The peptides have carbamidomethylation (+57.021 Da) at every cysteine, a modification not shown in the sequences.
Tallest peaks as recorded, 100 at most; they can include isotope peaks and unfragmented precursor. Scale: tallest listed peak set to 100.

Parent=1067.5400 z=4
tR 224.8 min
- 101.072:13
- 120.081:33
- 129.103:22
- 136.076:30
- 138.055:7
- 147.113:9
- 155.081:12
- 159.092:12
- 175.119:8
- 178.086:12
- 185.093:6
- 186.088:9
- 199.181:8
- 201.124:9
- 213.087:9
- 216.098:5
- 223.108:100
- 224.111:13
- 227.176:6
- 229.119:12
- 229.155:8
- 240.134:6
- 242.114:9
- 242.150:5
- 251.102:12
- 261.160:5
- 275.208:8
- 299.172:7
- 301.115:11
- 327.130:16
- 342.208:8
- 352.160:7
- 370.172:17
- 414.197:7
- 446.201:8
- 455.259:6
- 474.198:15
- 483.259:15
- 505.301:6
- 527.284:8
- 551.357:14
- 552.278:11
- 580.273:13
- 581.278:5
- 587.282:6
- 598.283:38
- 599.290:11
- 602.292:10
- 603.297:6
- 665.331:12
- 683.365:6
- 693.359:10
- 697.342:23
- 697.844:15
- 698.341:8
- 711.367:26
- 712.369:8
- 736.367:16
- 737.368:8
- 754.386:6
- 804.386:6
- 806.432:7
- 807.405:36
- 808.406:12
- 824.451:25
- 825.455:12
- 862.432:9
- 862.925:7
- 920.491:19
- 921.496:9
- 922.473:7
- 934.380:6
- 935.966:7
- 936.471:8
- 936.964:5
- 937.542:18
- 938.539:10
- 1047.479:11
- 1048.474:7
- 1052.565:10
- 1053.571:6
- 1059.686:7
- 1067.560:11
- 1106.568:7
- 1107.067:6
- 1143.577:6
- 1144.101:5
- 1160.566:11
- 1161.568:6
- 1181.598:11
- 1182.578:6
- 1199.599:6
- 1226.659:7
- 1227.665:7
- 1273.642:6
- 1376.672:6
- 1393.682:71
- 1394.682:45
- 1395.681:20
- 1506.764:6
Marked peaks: 147.113 y1 +K | 275.208 y2 +K | 505.301 y4 +TE | 665.331 y5 +C | 736.367 y6 +A | 807.405 y7 +A | 920.491 y8 +I | 1181.598 y10 +NF | 1393.682 y12 +PD | 697.342 y12^2 | 1506.764 y13 +L | 251.102 b2 +SY | 129.103 y1-H2O | 474.198 b5-H2O | 223.108 a2 | 242.114 int PGS | 299.172 int GQL | 301.115 int DQG | 327.130 int PDN | 370.172 int PGSQ | 414.197 int IDQG | 483.259 int PGSQL | 587.282 int PDNFI | 598.283 int PGSQLD | 101.072 imm(Q) | 120.081 imm(F) | 136.076 imm(Y) | 224.111 a2 isotope | 599.290 int PGSQLD isotope | 697.844 y12^2 isotope | 698.341 y12^2 2nd isotope | 737.368 y6 isotope | 808.406 y7 isotope | 921.496 y8 isotope | 1394.682 y12 isotope | 1395.681 y12 2nd isotope
Suggested sequence: SYPGSQLDILIDQGKDDQFLLDGQLLPDNFIAACTEKK as its M+1 isotope, 0.85
Elemental formula: C189H297N47O63S; Bonds covered: 11 of 37; Protein: S-formylglutathione hydrolase (ESD, P10768); Residues: 210-247; Taxon: Homo sapiens; Order taken from the database: S1-Y2, P3-L25, P27-D28, N29-F30, T35-E36

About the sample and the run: The material is from Homo sapiens. The sample: material: peripheral blood mononuclear cells; treatment: inflammatory stimulation; extract: cytoplasmic protein fraction; method: Q Exactive, shotgun LC-MS/MS. The digestion used trypsin. The spectra were recorded with HCD fragmentation.